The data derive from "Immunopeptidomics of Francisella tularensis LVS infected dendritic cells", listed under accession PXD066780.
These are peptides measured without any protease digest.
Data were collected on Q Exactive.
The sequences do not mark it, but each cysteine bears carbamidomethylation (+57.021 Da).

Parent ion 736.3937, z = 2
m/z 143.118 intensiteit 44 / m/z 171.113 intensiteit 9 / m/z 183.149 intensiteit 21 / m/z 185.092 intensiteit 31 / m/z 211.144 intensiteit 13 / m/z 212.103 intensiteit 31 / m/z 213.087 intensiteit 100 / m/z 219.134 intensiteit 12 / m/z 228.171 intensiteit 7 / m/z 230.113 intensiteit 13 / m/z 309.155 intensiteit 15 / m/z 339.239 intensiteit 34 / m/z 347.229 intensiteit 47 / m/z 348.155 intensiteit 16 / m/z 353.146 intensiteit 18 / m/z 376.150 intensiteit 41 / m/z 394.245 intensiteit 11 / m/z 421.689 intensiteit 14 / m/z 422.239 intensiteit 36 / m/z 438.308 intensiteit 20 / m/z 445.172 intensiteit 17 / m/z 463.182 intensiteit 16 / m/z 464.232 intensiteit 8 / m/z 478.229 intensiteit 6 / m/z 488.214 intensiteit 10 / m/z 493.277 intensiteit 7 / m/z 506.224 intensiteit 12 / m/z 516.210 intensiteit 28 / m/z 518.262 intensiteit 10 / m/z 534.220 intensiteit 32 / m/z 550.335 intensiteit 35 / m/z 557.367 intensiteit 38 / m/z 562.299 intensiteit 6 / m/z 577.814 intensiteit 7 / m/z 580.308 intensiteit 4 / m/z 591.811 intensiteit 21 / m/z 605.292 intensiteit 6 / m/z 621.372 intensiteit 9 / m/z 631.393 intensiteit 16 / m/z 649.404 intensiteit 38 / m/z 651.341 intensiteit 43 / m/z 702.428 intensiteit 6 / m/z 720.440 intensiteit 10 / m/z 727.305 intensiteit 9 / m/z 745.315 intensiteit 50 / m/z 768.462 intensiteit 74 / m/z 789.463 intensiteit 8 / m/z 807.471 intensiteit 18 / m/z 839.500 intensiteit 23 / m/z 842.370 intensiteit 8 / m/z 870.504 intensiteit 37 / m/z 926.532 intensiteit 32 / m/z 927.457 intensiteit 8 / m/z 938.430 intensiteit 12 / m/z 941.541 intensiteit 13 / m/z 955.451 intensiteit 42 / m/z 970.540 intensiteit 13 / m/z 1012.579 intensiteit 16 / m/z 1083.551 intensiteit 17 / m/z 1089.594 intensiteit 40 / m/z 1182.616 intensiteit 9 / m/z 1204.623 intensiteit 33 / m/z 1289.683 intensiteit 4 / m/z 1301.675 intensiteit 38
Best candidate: GLPDYSAPNPIKVT
Reliability: very strong
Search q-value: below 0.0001 | Precursor neutral mass: 1470.773 Da | Order taken from the database: G1-L2, P8-N9, P10-I11, V13-T14
Explained peaks:
768.462 → y7
347.229 → y3
143.118 → a2
651.341 → y12++
376.150 → internal PDY
1089.594 → y10
649.404 → internal PNPIKV
1301.675 → y12
557.367 → y5
422.239 → internal PNPI
550.335 → internal PNPIK
339.239 → internal PIK
1204.623 → y11
926.532 → y9
534.220 → internal PDYSA
839.500 → y8
438.308 → internal PIKV
463.182 → internal PDYS
309.155 → internal PNP
219.134 → y2
171.113 → b2